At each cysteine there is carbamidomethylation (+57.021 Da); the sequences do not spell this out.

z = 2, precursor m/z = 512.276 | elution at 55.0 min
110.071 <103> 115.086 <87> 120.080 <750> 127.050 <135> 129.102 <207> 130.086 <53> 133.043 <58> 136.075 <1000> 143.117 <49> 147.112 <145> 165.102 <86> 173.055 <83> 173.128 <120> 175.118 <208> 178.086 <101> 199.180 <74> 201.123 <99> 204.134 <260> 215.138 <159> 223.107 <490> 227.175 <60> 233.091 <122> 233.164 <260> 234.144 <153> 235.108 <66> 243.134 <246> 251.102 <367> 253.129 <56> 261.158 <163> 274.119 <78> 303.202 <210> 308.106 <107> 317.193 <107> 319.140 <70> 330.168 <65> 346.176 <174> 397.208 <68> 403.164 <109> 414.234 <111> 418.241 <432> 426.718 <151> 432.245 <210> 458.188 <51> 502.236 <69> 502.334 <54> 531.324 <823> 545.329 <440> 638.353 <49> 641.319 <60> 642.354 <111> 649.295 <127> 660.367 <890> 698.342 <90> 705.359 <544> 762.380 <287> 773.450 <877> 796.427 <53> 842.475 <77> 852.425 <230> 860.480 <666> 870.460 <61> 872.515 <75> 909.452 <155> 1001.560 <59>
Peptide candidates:
1. YSLELTAAR (99%)
Calculated monoisotopic mass: 1022.5397 Da; Bonds covered: 7 of 8; Protein: Spermatogenesis-associated protein 20 (SPATA20, Q8TB22); Stretches of unproven order: none
Assigned peaks: imm(Y) = 136.075; y_6+ = 660.367; y_7+ = 773.450; y_5+ = 531.324; y_8+ = 860.480; a_2+ = 223.107; y_4+ = 418.241; b_2+ = 251.102; int(LE) = 243.134; y_1+ = 175.118; b_3-H2O+ = 346.176; int(LT) = 215.138; b_2-H2O+ = 233.091; int(SL-CO) = 173.128; y_6-H2O+ = 642.354; y_3+ = 317.193; int(SL) = 201.123; y_8-H2O+ = 842.475; int(SLE) = 330.168

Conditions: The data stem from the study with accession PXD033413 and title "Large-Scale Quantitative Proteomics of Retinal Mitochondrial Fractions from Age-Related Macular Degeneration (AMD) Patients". Sample source (organism): Homo sapiens. Experimental condition: material: retinal pigment epithelium, organelle-enriched fraction; clinical group: early AMD (Minnesota Grading System stage 2). Enzymatic digestion was performed using trypsin. The instrument used was Orbitrap Fusion Lumos.